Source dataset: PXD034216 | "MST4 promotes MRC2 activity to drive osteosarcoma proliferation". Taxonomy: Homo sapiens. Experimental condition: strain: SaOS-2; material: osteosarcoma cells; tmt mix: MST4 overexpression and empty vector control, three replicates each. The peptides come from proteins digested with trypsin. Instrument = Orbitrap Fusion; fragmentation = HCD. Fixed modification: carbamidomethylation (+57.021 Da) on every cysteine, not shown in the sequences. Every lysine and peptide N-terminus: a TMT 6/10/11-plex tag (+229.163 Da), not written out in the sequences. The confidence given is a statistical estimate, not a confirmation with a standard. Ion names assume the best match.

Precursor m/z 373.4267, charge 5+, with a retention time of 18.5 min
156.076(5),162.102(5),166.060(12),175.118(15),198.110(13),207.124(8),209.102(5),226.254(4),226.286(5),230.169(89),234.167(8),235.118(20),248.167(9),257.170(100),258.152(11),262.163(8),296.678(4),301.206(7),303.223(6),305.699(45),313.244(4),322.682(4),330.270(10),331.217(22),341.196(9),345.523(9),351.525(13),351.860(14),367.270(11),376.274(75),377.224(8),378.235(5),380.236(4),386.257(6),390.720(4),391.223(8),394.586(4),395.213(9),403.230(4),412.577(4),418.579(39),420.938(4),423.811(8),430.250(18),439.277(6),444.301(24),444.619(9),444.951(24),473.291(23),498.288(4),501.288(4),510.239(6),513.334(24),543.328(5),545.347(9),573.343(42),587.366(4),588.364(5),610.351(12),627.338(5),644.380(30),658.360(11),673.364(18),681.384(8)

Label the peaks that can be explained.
{"376.27": "y1", "513.33": "y2", "257.17": "y2++", "305.70": "y3++", "331.22": "b1", "444.30": "b2", "573.34": "b3", "644.38": "b4", "391.22": "b5++", "380.24": "b6+++", "418.58": "b7+++", "303.22": "a1", "545.35": "a3", "207.12": "internal PH-CO", "209.10": "internal AH", "235.12": "internal PH", "473.29": "internal KD", "610.35": "internal HKD", "681.38": "internal AHKD", "230.17": "tag ion"}

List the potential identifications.
1) TLEAHKDPHK (prob. 0.99)

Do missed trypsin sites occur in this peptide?
Missed sites: 1, after K6.